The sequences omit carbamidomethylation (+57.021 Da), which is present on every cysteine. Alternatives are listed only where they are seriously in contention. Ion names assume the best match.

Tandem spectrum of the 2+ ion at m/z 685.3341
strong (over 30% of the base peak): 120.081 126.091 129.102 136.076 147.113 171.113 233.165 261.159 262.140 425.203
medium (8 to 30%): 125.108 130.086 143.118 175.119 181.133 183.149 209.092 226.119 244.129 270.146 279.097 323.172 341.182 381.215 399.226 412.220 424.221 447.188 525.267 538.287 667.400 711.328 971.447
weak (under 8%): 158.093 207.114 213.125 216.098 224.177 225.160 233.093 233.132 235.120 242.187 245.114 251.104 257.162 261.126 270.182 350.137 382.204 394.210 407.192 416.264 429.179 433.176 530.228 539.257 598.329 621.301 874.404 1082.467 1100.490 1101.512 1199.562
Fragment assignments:
| m/z | ion |
|---|---|
| 147.113 | y1 |
| 261.159 | y2 |
| 424.221 | y3 |
| 525.267 | y4 |
| 711.328 | y6 |
| 874.404 | y7 |
| 971.447 | y8 |
| 1100.490 | y9 |
| 1199.562 | y10 |
| 171.113 | b1 |
| 270.182 | b2 |
| 399.226 | b3 |
| 129.102 | y1-H2O |
| 130.086 | y1-NH3 |
| 244.129 | y2-NH3 |
| 407.192 | y3-NH3 |
| 1082.467 | y9-H2O |
| 381.215 | b3-H2O |
| 382.204 | b3-NH3 |
| 143.118 | a1 |
| 242.187 | a2 |
| 350.137 | YGE internal |
| 447.188 | EPYG internal |
| 136.076 | immonium Y |
ID: (ac)-KVEPYGETYNK
Certainty: 90%
Lower-ranked matches: none
Modified residues: acetylation on the N-terminus
Elemental formula: C62H92N14O21
Theoretical neutral mass: 1368.6561 Da
Precursor mass error: -1.8 ppm
Explained intensity: 44%
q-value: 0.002
Observed mass: 1368.654 Da
Residues whose order the peaks leave open: G6-E7

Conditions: Digest: trypsin. Instrument | Q Exactive.